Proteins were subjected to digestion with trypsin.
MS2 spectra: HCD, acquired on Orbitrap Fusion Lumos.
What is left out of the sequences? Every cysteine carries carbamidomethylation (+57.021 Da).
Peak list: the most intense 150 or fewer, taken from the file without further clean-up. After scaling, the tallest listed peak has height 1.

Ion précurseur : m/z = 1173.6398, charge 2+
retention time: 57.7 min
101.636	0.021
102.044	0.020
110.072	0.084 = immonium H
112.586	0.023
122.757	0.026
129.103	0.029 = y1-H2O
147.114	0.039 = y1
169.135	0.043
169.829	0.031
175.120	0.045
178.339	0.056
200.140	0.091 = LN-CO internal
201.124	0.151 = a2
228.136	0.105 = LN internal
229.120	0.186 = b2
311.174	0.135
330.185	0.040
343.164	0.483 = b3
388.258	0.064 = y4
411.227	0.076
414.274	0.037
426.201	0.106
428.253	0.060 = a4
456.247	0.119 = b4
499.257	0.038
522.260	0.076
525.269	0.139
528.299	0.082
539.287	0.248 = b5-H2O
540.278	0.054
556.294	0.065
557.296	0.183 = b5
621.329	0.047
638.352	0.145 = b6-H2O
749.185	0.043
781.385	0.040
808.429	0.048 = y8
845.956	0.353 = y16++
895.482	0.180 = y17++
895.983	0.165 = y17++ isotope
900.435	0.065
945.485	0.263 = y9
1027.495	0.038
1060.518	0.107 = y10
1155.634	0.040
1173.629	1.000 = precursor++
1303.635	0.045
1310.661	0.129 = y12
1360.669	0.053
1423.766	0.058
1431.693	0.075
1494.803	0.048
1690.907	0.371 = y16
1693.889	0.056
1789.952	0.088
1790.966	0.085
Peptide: DLNITVPVALHLDHGSFEGALK (99%)
Modified residues: none
Molecular formula: C106H168N28O32
Precursor error: +11.5 ppm
Matched intensity: 71%